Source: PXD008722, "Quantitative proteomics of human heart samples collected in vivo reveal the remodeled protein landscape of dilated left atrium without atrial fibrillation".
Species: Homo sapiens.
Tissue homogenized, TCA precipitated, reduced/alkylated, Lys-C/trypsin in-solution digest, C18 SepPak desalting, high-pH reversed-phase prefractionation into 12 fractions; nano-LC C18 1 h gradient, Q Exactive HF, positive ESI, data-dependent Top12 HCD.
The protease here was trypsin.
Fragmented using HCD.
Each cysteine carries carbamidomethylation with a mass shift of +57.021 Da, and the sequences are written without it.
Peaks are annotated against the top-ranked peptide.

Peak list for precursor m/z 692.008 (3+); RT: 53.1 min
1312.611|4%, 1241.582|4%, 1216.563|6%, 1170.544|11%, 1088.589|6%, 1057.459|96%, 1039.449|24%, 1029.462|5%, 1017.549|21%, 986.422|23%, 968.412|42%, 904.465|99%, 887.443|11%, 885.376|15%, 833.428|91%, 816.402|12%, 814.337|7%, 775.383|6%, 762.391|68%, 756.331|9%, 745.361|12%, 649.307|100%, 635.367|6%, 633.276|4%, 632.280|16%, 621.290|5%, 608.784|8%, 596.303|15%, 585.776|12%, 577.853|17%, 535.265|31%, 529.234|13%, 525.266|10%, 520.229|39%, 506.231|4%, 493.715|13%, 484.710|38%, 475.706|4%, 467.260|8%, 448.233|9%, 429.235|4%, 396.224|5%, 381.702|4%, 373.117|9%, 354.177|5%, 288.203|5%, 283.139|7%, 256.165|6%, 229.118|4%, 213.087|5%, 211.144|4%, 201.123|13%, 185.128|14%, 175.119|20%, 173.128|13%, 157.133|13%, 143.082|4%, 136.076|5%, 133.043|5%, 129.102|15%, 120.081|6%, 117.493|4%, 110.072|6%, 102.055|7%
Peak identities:
102.06,imm(E)
133.04,imm(C(cam))
143.08,AA internal
157.13,AI-CO internal
175.12,y1
185.13,AI internal
256.17,AIA internal
283.14,PGQ internal
288.20,y2
354.18,b4
381.70,y6++
396.22,PGQL internal
448.23,y3
467.26,b5
525.27,PGQLE internal
535.27,y4
596.30,b6
632.28,y5-NH3
649.31,y5
745.36,y6-NH3
756.33,b7
762.39,y6
816.40,y7-NH3
833.43,y7
885.38,b8
887.44,y8-NH3
904.47,y8
968.41,b9-H2O
986.42,b9
1017.55,y9
1029.46,a10
1039.45,b10-H2O
1057.46,b10
1088.59,y10
1170.54,b11
1241.58,b12
1312.61,b13
Match: APGQLECETAIAALNSCLR
Confidence: 0.95
Modifications: only the fixed ones
Elemental formula: C85H144N26O30S2
Monoisotopic mass: 2072.9983 Da
Explained intensity: 76%
Backbone bonds with an ion: 15 of 18
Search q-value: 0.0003
Source protein: Talin-1 (TLN1, Q9Y490)
Measured neutral mass: 2073.002 Da
Stretches of unproven order: A1-Q4